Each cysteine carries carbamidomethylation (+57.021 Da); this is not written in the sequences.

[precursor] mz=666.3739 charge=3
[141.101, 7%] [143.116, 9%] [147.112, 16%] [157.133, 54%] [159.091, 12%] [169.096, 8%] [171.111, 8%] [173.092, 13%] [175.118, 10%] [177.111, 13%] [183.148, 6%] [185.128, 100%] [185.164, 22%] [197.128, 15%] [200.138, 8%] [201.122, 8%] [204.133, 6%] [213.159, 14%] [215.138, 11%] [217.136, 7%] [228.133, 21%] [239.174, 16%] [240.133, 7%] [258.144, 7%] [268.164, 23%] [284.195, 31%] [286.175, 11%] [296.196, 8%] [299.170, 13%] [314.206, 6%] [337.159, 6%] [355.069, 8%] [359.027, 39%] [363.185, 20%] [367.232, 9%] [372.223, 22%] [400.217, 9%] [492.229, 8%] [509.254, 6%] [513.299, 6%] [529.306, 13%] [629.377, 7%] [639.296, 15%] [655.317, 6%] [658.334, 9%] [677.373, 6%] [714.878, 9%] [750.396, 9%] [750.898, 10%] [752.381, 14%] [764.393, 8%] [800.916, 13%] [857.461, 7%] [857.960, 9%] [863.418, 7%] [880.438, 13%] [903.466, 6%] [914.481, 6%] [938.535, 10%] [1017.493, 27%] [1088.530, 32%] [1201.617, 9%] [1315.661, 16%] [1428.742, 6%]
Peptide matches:
* LAVLTAINIAHQLFESEK	firm
PTMs: none; Bonds covered: 15 of 17; Taxon: Nitrospira moscoviensis; Order not fixed by the main ion series: L1-A2, S16-E17
Annotation:
- b2, 185.13
- a2, 157.13
- y9, 1088.53
- b3, 284.20
- y8, 1017.49
- int. LTA-18, 268.16
- int. VL-28, 185.16
- int. IN, 228.13
- y3, 363.19
- y1, 147.11
- y11, 1315.66
- int. LT-18, 197.13
- y5, 639.30
- int. VL, 213.16
- y6, 752.38
- y7, 880.44
- y3-18(2+), 173.09
- y14(2+), 800.92
- int. AIN, 299.17
- int. LT, 215.14
- int. LTA, 286.18
- y13(2+) iso1, 750.90
- y12(2+), 714.88
- y10, 1201.62
- y15(2+) iso1, 857.96
- y11(2+), 658.33
- int. TAIN, 400.22
- y13(2+), 750.40
- int. AV-28, 143.12
- y4, 492.23
- int. IN-28, 200.14
- int. AV, 171.11
- int. VLT-18, 296.20
- y15(2+), 857.46
- y7-17, 863.42
- y2-18, 258.14
- int. VLT, 314.21
- y8(2+), 509.25
- int. AHQ, 337.16
- y12, 1428.74

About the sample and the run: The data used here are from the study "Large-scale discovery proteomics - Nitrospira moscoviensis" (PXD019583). The sample was obtained from Nitrospira moscoviensis. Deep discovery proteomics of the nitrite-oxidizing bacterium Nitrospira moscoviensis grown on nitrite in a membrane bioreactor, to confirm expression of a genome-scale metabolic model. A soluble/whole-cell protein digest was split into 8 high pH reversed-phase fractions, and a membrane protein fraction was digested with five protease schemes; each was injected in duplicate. Conditions of this sample: run type: fraction series; strain: M-1; genome: NZ_CP011801.1; material: cells; medium: NOB mineral salts medium with nitrite; setting: membrane bioreactor, steady state; extract: soluble protein fraction, high pH reversed-phase fractionated; fraction: high pH fraction 8. Protein cleavage by trypsin. The peptides were measured on Q Exactive.